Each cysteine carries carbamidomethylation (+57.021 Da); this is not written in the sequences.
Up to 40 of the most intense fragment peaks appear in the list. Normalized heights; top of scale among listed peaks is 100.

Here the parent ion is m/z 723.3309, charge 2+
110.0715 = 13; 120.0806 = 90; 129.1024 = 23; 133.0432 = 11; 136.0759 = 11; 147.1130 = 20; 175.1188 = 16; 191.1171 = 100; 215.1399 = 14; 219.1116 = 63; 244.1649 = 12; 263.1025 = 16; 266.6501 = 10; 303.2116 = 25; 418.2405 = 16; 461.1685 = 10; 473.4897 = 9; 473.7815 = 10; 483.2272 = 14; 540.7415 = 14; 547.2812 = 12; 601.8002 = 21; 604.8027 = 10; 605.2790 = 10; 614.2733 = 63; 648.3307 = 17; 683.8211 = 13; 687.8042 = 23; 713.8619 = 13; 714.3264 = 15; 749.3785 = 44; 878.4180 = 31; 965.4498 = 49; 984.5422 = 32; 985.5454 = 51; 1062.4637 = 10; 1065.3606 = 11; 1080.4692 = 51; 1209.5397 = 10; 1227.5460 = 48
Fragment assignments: 147.1130: y1, 303.2116: y2, 418.2405: y3, 547.2812: y4, 648.3307: y5, 749.3785: y6, 878.4180: y7, 965.4498: y8, 483.2272: y8^2, 1080.4692: y9, 540.7415: y9^2, 1227.5460: y10, 614.2733: y10^2, 687.8042: y11^2, 219.1116: b2, 129.1024: y1-H2O, 1062.4637: y9-H2O, 1209.5397: y10-H2O, 605.2790: y10-H2O^2, 191.1171: a2, 714.3264: parent-H2O^2, 263.1025: FD internal, 120.0806: imm. F
Peptide call: AFFDSETTEDRK [very high, 99%]
Formula: C62H92N16O24 | Theoretical neutral mass: 1444.6470 Da | Error: +0.1 ppm | Bond coverage: 11 of 11 | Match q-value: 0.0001 | Precursor neutral mass: 1444.647 Da | Residues whose order the peaks leave open: none

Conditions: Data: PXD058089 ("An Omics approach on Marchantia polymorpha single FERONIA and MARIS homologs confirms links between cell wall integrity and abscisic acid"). This one is from Marchantia polymorpha. Experimental condition: run type: fraction series; material: thallus with rhizoids; pooled conditions: Tak-1, Tak-2, Mpfer-1, Mpmri-1; extract: strong cation exchange fractionation; fraction: SCX fraction 7. Digestion was done with trypsin. Note that the data were acquired on Q Exactive Plus with HCD fragmentation.